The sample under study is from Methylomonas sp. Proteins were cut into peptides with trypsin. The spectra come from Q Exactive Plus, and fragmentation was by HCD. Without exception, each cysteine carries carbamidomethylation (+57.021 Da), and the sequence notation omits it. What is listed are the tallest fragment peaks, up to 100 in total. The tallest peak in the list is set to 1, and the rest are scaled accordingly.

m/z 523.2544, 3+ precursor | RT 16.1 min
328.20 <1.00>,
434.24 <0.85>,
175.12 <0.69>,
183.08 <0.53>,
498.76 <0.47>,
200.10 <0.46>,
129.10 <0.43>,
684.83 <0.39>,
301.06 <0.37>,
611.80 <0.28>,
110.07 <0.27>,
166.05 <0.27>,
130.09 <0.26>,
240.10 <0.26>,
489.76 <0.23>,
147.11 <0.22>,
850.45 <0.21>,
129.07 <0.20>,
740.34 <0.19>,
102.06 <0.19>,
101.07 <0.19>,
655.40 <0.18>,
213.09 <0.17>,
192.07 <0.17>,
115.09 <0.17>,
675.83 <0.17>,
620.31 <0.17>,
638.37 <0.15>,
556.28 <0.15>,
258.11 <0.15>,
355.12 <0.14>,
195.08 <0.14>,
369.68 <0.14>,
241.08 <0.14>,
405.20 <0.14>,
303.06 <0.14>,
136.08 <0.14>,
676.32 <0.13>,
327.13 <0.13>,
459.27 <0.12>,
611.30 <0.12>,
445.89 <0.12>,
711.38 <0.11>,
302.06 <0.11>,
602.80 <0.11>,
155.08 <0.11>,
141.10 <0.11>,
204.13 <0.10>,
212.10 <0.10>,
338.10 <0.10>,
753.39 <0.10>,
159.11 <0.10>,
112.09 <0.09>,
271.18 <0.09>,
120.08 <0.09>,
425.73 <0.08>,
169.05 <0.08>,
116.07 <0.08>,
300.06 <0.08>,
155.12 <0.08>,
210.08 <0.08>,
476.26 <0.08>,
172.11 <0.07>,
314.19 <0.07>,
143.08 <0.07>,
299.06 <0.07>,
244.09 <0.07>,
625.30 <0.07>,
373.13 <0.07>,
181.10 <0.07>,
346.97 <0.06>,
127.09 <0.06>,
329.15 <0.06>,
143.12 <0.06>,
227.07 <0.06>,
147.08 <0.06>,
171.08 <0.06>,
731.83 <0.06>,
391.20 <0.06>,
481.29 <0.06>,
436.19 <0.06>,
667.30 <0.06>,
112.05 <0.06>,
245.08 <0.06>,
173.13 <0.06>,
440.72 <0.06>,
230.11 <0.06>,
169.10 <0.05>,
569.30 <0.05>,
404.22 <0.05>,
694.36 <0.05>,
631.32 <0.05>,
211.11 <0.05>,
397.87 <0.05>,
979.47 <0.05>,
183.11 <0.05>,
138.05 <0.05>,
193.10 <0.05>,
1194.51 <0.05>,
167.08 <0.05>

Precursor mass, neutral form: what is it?
Evaluating 3 × (m/z − 1.00728) gives 1566.741 Da.

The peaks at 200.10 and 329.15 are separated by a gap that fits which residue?
The spacing of 129.05 matches glutamate (E), whose residue mass is 129.04.

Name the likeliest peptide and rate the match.
AQEQDEPDNPLRR (prob. 99%)

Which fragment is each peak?
175.12 y1 +R; 271.18 y4++ +PLR; 655.40 y5 +N; 328.20 y5++; 434.24 y7++ +PD; 498.76 y8++ +E; 556.28 y9++ +D; 620.31 y10++ +Q; 684.83 y11++ +E; 200.10 b2 +AQ; 329.15 b3 +E; 314.19 y2-NH3; 638.37 y5-NH3; 850.45 y7-NH3; 425.73 y7-NH3++; 489.76 y8-H2O++; 611.30 y10-H2O++; 611.80 y10-NH3++; 675.83 y11-H2O++; 676.32 y11-NH3++; 740.34 y12-NH3++; 183.08 b2-NH3; 172.11 a2; 212.10 internal NP; 213.09 internal PD; 227.07 internal DE-H2O; 230.11 internal QE-CO; 240.10 internal QE-H2O; 244.09 internal QD; 245.08 internal DE; 258.11 internal QE; 327.13 internal PDN; 355.12 internal EQD-H2O; 373.13 internal EQD; 481.29 internal NPLR; 101.07 immonium Q; 102.06 immonium E; 112.09 immonium R-NH3